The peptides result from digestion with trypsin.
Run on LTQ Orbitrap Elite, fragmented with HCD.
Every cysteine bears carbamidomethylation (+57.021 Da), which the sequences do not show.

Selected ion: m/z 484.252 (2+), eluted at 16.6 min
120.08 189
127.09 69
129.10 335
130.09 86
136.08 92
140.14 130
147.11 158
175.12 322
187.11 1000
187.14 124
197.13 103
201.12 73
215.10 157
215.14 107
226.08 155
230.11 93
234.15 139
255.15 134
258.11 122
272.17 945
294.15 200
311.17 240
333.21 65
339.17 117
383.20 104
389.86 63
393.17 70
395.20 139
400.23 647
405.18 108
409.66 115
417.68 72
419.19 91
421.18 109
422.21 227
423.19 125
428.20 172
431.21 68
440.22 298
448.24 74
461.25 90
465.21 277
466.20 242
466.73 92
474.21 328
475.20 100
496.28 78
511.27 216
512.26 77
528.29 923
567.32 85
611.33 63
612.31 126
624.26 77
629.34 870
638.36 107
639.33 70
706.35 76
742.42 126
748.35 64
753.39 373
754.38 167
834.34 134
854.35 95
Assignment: [-17.0265]-QNLTQQPR
Confidence: 99%
Chemical formula: C40H66N14O14
Calculated monoisotopic mass: 966.4883 Da
Explained intensity: 48%
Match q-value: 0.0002
Observed mass: 966.489 Da
Labelled peaks:
mz,ion
175.12,y1
187.14,LT-CO internal
197.13,LT-H2O internal
215.14,LT internal
226.08,b2
230.11,TQ internal
255.15,y2-NH3
272.17,y2
311.17,a3
339.17,b3
383.20,y3-NH3
400.23,y3
422.21,b4-H2O
423.19,b4-NH3
440.22,b4
511.27,y4-NH3
528.29,y4
612.31,y5-NH3
629.34,y5
742.42,y6